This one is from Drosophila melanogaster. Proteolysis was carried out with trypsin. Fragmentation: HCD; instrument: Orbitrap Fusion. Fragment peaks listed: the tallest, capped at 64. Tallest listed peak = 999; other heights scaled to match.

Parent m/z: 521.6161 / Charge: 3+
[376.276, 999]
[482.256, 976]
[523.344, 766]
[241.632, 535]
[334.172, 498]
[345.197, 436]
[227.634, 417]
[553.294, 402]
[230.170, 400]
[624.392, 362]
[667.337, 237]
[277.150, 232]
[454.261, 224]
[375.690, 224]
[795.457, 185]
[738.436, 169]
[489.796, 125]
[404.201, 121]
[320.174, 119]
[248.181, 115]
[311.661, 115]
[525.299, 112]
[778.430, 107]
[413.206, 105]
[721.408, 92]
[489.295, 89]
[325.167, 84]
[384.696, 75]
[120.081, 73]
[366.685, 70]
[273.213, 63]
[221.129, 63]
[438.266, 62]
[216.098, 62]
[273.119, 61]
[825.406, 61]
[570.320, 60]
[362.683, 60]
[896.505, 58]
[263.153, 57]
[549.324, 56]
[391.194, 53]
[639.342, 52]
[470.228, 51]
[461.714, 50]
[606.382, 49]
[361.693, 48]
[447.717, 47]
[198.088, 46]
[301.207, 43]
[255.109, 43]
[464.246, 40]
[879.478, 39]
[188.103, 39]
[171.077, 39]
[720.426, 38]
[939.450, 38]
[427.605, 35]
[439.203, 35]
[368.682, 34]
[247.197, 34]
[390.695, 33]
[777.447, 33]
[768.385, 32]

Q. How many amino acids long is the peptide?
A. It has 10 residues.

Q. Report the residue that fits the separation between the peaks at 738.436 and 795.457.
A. The gap is 57.021, which matches glycine (G), residue mass 57.021.

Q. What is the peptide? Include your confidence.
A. (+229.16)-DHANTGNTFK(+229.16) [99%]

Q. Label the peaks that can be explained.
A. y1 = 376.276, y2 = 523.344, y3 = 624.392, y4 = 738.436, y5 = 795.457, y6 = 896.505, b1 = 345.197, b2 = 482.256, b2 2+ = 241.632, b3 = 553.294, b3 2+ = 277.150, b4 = 667.337, b4 2+ = 334.172, b5 = 768.385, b5 2+ = 384.696, b6 = 825.406, b6 2+ = 413.206, b7 = 939.450, b7 2+ = 470.228, y3-H2O = 606.382, y4-H2O = 720.426, y4-NH3 = 721.408, y5-H2O = 777.447, y5-NH3 = 778.430, y6-NH3 = 879.478, b2-H2O = 464.246, b4-H2O 2+ = 325.167, b5-H2O 2+ = 375.690, b6-H2O 2+ = 404.201, b7-NH3 2+ = 461.714, a2 = 454.261, a3 = 525.299, a4 = 639.342, internal-NT-CO = 188.103, internal-NT-H2O = 198.088, internal-NT = 216.098, internal-NTG-H2O = 255.109, internal-NTG = 273.119, immonium F = 120.081, tag ion = 230.170

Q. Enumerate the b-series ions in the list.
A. b1, b2, b3, b4, b5, b6 and b7.

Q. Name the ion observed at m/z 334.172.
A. m/z 334.172 is assigned as b4 2+, that is, the first 4 residues (DHAN), charge 2+.

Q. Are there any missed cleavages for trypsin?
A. Missed cleavages: none.

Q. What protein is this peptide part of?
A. Calcium uptake protein 1 homolog, mitochondrial (MICU1, A2VEI2), residues 312 to 321.